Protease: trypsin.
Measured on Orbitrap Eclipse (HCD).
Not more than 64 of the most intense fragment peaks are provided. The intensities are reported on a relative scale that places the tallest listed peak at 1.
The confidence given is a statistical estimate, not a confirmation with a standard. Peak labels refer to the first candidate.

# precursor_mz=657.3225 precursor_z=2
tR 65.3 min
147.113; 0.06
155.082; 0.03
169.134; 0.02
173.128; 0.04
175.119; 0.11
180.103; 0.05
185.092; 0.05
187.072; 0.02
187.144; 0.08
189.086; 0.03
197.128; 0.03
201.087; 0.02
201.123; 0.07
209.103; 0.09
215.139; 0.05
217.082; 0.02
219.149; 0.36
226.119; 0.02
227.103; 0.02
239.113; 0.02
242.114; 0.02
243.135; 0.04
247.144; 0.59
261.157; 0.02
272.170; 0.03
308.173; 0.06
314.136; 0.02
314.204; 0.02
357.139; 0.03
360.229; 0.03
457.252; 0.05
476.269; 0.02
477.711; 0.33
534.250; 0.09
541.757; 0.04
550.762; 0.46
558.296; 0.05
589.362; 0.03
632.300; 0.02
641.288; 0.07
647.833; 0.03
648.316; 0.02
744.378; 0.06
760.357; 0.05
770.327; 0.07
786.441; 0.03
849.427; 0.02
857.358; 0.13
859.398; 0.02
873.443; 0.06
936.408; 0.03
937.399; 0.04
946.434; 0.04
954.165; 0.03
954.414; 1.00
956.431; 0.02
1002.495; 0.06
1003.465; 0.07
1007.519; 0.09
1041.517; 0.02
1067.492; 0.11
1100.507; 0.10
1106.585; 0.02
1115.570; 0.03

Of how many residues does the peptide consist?
A total of 11 residues.

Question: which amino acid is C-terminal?
Arginine [R].

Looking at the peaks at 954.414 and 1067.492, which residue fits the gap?
The peaks are 113.078 apart, matching leucine or isoleucine (L/I) with residue mass 113.084.

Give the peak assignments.
y1 = 175.119, internal PS = 185.092, internal ST = 189.086, internal SE = 217.082, a2 = 219.149, b2 = 247.144, internal FI = 261.157, internal PSE = 314.136, b3 = 360.229, y8(2+) = 477.711, y9(2+) = 534.250, y5 = 641.288, prec-H2O(2+) = 648.316, y6 = 770.327, y7 = 857.358, y8-H2O = 936.408, y8-NH3 = 937.399, y8 = 954.414, y9 = 1067.492

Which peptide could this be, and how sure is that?
VFIPSESTYDR, probability 0.99

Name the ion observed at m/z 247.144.
m/z 247.144 is due to b2, that is, the first 2 residues (VF), charge 1+.